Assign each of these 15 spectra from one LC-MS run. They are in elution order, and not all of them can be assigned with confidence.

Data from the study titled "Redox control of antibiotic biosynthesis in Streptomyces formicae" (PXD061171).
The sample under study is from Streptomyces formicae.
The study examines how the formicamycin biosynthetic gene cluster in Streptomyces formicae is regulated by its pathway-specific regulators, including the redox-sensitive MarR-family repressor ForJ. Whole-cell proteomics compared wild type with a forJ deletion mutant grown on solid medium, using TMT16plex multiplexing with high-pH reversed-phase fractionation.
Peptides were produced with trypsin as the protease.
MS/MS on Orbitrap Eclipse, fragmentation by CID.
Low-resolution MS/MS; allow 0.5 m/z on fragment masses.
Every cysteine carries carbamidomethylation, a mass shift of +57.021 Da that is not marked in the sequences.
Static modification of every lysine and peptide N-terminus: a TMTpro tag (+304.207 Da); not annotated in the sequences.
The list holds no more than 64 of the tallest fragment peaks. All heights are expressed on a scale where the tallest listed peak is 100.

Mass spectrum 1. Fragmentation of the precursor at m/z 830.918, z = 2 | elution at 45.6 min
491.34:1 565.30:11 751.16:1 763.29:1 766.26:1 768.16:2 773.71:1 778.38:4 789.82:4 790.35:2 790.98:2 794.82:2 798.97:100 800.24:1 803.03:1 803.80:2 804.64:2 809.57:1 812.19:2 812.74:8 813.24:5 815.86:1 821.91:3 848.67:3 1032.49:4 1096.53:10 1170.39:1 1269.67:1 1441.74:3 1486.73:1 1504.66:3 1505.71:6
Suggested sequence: SVAM(+15.99)NSADGAYVR (good)
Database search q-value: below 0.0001
Labelled peaks:
ion	m/z
y5	565.30
b8	1096.53
parent-H2O^2	821.91
b12	1486.73

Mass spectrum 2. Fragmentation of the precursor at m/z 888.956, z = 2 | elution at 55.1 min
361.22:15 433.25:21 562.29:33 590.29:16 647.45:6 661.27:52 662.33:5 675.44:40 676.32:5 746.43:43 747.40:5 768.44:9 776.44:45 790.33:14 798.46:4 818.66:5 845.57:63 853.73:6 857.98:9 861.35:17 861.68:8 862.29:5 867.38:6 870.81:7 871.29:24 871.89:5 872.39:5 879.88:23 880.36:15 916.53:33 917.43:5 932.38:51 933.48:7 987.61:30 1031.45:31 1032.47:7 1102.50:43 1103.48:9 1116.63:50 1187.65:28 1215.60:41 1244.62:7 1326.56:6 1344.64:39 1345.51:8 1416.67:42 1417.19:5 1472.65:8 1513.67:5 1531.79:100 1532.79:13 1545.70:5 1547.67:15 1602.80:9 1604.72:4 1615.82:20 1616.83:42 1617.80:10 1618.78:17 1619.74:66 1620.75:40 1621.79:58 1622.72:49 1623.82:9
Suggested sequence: QELAVAAEAGGDDAR (firm)
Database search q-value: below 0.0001
Labelled peaks:
ion	m/z
b13	1531.79
b5	845.57
y7	661.27
y10	932.38
b8	1116.63
b4	746.43
y12	1102.50
b12	1416.67
y13	1215.60
b3	675.44
y14	1344.64
b6	916.53
b2	562.29
y11	1031.45
b7	987.61
b9	1187.65
parent-H2O^2	879.88
b1	433.25
y9	861.35
y6	590.29
y3	361.22
y8	790.33
b13 isotope	1532.79
b14	1602.80
y12 isotope	1103.48
y14 isotope	1345.51
b10	1244.62
y10 isotope	933.48
y11 isotope	1032.47
y14-H2O	1326.56
a3	647.45
b4 isotope	747.40
b3 isotope	676.32
y7 isotope	662.33
b6 isotope	917.43
b13-H2O	1513.67

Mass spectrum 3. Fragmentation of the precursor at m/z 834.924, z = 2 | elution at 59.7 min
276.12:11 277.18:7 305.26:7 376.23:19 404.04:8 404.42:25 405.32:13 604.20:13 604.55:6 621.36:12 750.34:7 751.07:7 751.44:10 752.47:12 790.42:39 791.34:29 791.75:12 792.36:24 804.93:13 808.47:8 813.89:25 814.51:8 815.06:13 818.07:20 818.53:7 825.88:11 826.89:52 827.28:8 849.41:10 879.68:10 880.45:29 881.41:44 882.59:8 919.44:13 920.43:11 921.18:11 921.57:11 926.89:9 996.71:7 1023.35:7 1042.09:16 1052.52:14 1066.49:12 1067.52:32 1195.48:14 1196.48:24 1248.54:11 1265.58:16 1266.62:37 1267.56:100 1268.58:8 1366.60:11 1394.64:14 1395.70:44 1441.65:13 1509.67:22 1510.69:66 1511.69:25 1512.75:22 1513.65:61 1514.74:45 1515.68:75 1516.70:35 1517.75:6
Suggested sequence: VAEADEMTLETR (good)
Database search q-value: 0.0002
Labelled peaks:
ion	m/z
parent-NH3^2	826.89
b5	790.42
b1	404.42
a1	376.23
y11	1265.58
b6	919.44
b3	604.20
y2	276.12
parent-H2O^2	825.88
y11-NH3	1248.54
y7	879.68
y6	750.34

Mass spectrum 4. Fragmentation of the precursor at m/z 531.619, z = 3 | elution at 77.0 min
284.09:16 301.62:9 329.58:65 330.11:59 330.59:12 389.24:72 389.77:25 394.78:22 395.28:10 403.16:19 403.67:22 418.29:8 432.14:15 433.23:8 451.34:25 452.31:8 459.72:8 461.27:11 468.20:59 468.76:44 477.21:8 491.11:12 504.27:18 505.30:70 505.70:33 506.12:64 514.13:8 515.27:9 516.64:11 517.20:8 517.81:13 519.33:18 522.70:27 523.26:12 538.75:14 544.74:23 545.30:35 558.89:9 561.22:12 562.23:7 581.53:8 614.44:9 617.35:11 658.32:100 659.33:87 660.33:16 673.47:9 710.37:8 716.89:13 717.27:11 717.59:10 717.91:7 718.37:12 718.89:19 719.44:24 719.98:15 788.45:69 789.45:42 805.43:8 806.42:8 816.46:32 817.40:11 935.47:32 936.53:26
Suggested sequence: TVPADFPEAWR (firm)
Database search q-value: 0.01
Labelled peaks:
ion	m/z
y5	658.32
b2	505.30
b5	788.45
y5^2	329.58
b6^2	468.20
b5 isotope	789.45
b6	935.47
y9^2	544.74
y6^2	403.67
y3	432.14
y4	561.22
b4	673.47
y6	805.43
a2	477.21
b8^2	581.53

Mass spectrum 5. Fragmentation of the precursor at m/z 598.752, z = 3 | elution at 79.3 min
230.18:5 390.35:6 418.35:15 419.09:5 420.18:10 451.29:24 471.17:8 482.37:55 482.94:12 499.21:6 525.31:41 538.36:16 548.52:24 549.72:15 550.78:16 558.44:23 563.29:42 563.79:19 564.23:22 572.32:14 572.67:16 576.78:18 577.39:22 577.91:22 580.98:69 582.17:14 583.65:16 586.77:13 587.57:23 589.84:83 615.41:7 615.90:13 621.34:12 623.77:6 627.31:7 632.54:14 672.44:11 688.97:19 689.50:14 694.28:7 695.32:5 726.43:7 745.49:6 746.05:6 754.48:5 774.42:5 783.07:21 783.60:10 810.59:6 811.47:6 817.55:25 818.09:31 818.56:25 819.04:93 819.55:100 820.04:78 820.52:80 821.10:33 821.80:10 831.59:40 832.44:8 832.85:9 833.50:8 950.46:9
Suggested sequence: IIKPLGLK (good)
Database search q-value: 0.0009
Labelled peaks:
ion	m/z
b3^2	482.37
y5	831.59
y1	451.29
b5^2	587.57
y7^2	688.97
b1	418.35
y6^2	632.54
b6^2	615.90
y3	621.34
b7^2	672.44
y5 isotope	832.44
a1	390.35

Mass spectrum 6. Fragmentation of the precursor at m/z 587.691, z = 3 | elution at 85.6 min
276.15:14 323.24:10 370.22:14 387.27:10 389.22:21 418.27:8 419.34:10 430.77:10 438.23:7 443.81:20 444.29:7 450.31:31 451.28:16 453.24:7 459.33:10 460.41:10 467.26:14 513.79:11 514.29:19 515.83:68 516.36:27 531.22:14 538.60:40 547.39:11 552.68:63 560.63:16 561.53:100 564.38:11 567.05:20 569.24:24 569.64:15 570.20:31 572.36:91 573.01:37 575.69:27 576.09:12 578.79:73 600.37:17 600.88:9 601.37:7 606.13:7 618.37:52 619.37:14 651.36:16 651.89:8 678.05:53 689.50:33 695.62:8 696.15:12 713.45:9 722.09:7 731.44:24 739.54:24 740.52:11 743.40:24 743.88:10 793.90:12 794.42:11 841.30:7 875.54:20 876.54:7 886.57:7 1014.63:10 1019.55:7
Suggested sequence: VAVAGASGLIGTALTR (good)
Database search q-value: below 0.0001
Labelled peaks:
ion	m/z
y5	561.53
b10^2	572.36
b9^2	515.83
b13-H2O^2	678.05
y6	618.37
b8-H2O^2	450.31
b14^2	743.40
y7	731.44
y3	389.22
y6-H2O	600.37
b12^2	651.36
y6 isotope	619.37
y2	276.15
b15^2	793.90
y4	460.41
b8^2	459.33
y7-H2O	713.45
b11^2	600.88

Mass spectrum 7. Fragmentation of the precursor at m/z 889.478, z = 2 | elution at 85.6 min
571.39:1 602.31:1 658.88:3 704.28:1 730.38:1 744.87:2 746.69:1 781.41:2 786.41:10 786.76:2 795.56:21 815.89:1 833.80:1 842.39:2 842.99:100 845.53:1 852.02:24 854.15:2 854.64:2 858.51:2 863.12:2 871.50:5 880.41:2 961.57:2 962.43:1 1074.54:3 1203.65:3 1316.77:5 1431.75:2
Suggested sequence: QGGELTALEIDGTLG (good)
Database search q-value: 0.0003
Labelled peaks:
ion	m/z
y9-NH3	871.50
b10	1316.77
b8	1074.54
b9	1203.65
parent-H2O^2	880.41
b11	1431.75

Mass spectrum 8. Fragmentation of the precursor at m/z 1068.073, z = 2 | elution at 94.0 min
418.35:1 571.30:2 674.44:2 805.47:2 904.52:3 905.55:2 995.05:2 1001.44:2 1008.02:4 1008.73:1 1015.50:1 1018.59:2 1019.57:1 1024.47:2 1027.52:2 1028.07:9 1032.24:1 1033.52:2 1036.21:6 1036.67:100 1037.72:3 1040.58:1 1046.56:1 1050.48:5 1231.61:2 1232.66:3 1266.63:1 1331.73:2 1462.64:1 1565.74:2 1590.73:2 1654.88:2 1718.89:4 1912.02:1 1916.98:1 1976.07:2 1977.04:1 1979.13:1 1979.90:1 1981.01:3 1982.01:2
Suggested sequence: LQQMVNTAM(+15.99)LNPLWR (good)
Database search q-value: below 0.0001
Labelled peaks:
ion	m/z
b5	904.52
y4	571.30
b5 isotope	905.55
b3	674.44
b4	805.47
b6	1018.59

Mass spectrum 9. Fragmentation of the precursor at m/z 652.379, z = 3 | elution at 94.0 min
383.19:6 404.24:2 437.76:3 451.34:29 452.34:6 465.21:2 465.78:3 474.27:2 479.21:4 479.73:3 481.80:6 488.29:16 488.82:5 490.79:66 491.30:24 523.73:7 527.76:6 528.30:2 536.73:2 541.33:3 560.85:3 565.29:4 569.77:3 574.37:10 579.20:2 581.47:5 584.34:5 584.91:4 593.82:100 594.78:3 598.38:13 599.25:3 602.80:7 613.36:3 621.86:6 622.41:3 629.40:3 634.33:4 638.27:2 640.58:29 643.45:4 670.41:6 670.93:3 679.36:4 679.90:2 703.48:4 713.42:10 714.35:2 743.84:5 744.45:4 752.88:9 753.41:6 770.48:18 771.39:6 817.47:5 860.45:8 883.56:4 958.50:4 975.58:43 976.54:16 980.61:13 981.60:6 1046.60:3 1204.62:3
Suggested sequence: VWLNGTPLGDFK (firm)
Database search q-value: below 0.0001
Labelled peaks:
ion	m/z
b8^2	593.82
y6^2	490.79
b6	975.58
y1	451.34
y4	770.48
b6 isotope	976.54
b6^2	488.29
y2	598.38
y6	980.61
y3	713.42
b11^2	752.88
b9^2	621.86
y4 isotope	771.39
y1 isotope	452.34
y6 isotope	981.60
b4	817.47
b10^2	679.36
b3	703.48
y5	883.56
y2 isotope	599.25
y7^2	541.33
b1	404.24
y3 isotope	714.35

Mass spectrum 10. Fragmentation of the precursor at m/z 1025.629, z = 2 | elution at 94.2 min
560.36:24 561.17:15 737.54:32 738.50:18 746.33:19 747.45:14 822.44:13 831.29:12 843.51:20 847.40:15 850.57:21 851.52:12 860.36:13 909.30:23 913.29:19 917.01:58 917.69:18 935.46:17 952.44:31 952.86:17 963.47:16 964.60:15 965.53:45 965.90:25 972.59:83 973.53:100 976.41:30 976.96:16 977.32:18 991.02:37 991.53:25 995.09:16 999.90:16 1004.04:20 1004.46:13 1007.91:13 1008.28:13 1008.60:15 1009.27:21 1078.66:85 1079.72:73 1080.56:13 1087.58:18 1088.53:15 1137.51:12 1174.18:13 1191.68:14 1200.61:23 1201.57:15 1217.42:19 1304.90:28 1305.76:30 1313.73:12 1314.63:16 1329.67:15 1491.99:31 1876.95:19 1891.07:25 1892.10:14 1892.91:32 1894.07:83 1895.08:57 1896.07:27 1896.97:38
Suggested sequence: KILDLIGEGLTNR (firm)
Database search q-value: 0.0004
Labelled peaks:
ion	m/z
b4	1078.66
y9	972.59
b4 isotope	1079.72
b1	737.54
b6	1304.90
y5	560.36
y11	1200.61
b2	850.57
y7	746.33
y10	1087.58
b1 isotope	738.50
y11 isotope	1201.57
y10 isotope	1088.53
b5	1191.68
y12	1313.73
b10^2	831.29
b2 isotope	851.52

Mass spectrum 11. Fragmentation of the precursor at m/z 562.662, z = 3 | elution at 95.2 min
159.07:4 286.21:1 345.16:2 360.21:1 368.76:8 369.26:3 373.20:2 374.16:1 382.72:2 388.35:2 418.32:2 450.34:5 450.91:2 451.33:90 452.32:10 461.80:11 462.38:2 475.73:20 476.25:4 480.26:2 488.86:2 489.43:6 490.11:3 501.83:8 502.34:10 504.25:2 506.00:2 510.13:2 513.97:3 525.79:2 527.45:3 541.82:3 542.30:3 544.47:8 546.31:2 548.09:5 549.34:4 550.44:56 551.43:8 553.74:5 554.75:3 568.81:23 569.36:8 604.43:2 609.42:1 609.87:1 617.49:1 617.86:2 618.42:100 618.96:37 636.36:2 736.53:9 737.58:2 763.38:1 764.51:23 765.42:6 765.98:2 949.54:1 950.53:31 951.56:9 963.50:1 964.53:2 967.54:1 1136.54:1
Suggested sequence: LSMQWWVK (firm)
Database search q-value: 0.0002
Labelled peaks:
ion	m/z
b7^2 or b3-H2O	618.42
y1	451.33
y2	550.44
b5	950.53
b4	764.51
b6^2	568.81
b5^2	475.73
y4^2	461.80
y1 isotope	452.32
y3	736.53
b5 isotope	951.56
y3^2	368.76
y2 isotope	551.43
b4 isotope	765.42
Imm-W	159.07
y3 isotope	737.58

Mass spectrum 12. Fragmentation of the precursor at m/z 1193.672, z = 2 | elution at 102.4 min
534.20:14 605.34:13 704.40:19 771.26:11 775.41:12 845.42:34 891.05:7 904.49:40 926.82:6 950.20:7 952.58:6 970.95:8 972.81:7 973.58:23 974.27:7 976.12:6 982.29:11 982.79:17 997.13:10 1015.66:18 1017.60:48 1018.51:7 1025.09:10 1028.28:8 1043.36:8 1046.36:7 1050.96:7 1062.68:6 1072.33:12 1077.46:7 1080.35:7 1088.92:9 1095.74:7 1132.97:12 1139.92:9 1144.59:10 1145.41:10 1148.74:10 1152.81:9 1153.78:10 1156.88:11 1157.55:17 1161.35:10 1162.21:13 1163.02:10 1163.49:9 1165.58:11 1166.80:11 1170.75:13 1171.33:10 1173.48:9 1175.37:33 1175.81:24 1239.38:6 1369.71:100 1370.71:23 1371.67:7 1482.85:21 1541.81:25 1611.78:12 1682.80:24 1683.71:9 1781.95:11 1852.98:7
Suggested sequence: SAAAVAELPQEAVPLFEALR (good)
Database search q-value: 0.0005
Labelled peaks:
ion	m/z
y12	1369.71
b8	1017.60
b7	904.49
y7	845.42
b13	1541.81
y15	1682.80
y12 isotope	1370.71
y13	1482.85
b5	704.40
y9	1015.66
b3	534.20
b4	605.34
y14	1611.78
b6	775.41
y16	1781.95
y10	1144.59
y15 isotope	1683.71
b8 isotope	1018.51
y17	1852.98
b11	1371.67

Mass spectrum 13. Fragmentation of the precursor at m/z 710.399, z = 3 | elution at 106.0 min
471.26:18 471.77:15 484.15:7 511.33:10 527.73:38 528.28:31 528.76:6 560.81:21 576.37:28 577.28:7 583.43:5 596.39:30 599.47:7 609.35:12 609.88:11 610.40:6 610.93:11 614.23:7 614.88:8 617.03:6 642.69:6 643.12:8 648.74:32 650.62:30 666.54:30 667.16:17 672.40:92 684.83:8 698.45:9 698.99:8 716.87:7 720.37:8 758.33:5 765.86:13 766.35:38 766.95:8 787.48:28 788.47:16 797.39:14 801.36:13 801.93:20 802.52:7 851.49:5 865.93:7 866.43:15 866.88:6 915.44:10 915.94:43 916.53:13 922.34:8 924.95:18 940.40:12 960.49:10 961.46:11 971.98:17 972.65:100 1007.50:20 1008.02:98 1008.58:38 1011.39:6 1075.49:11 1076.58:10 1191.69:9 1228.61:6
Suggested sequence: AVTPNPGLYDVVAEVIAP (good)
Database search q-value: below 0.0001
Labelled peaks:
ion	m/z
b17^2	1008.02
b15^2	915.94
b12^2	766.35
y5	528.28
b5	787.48
b3	576.37
b13^2	801.93
b10^2	667.16
b16^2	971.98
b5 isotope	788.47
y8	797.39
b9^2	609.35
y10	1075.49
y7	698.45
b14^2	865.93
b3 isotope	577.28
y6	599.47

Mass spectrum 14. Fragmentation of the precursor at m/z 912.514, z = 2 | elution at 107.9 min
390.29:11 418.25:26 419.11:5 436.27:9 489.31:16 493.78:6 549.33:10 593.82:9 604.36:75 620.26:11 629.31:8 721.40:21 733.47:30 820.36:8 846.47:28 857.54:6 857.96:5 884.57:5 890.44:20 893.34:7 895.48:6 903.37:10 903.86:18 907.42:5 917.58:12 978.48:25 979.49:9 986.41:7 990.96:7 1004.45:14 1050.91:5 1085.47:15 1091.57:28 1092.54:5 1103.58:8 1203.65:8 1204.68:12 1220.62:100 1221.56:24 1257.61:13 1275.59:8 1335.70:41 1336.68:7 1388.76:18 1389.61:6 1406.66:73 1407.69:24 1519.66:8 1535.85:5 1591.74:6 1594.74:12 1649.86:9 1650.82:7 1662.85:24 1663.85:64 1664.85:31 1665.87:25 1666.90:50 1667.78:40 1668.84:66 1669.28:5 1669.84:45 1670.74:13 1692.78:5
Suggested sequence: LADELASVTALFNR (firm)
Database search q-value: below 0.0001
Labelled peaks:
ion	m/z
y11	1220.62
b3	604.36
y13	1406.66
y12	1335.70
b4	733.47
b5	846.47
y10	1091.57
b1	418.25
y9	978.48
y11 isotope	1221.56
y13 isotope	1407.69
y6	721.40
y8-NH3	890.44
b11	1388.76
b2	489.31
b7	1004.45
b10-H2O	1257.61
b6	917.58
b9	1204.68
y5	620.26
a1	390.29
y4	549.33
parent-H2O^2	903.37
b13	1649.86
y3	436.27
y9 isotope	979.49
y7	820.36
y11-NH3	1203.65
b8	1103.58
b10	1275.59
b7-H2O	986.41
y12 isotope	1336.68
b13 isotope	1650.82
y10 isotope	1092.54
b12	1535.85
y8	907.42

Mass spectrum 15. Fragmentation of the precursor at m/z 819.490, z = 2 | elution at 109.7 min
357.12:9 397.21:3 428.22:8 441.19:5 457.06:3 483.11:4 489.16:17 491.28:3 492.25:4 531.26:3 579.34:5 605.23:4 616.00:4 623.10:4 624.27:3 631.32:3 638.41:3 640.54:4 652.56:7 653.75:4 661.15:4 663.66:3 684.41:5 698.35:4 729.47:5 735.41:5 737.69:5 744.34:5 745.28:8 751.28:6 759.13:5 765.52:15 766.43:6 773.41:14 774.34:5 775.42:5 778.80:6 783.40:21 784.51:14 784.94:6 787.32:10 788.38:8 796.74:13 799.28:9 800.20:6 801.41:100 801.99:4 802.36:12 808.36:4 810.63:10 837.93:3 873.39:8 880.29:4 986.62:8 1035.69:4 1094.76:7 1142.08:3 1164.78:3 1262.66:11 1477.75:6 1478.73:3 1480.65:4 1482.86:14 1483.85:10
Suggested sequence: AYLIGSALAWLR (fair); else AYLLGSALAWLR (speculative)
Labelled peaks, assuming the first:
ion	m/z
b4	765.52
y11	1262.66
parent-H2O^2	810.63
y8	873.39
y9	986.62
b3	652.56
b4 isotope	766.43
y6	729.47
y5-H2O	640.54
b9	1164.78